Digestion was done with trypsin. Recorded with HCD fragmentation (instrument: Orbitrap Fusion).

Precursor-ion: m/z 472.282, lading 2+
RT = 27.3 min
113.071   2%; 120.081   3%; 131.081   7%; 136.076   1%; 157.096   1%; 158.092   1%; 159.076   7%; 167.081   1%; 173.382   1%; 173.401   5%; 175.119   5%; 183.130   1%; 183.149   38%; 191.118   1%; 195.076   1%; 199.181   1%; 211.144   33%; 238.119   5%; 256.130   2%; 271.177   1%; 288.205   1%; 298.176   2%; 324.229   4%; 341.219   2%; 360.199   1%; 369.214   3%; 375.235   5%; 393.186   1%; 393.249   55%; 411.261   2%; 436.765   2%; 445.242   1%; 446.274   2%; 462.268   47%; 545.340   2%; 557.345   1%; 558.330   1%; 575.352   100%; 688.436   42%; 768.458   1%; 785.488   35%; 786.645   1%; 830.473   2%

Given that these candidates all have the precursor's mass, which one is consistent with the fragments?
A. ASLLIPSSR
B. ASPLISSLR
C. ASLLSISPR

B, sequence ASPLISSLR.

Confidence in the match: 0.99
Labelled peaks: y5 = 575.352, y7^2 = 393.249, y4 = 462.268, y6 = 688.436, int. PL-CO = 183.149, y7 = 785.488, int. PL = 211.144, a2 = 131.081, b2 = 159.076, y3 = 375.235, b3-H2O = 238.119, y1 = 175.119, int. PLI = 324.229, b4 = 369.214, b3 = 256.130, y8^2 = 436.765, int. SPL = 298.176, a4 = 341.219, int. SPLI = 411.261, y7-NH3 = 768.458, y5-H2O = 557.345, y5-NH3 = 558.330, y1-NH3 = 158.092, y2 = 288.205, y2-NH3 = 271.177, y4-NH3 = 445.242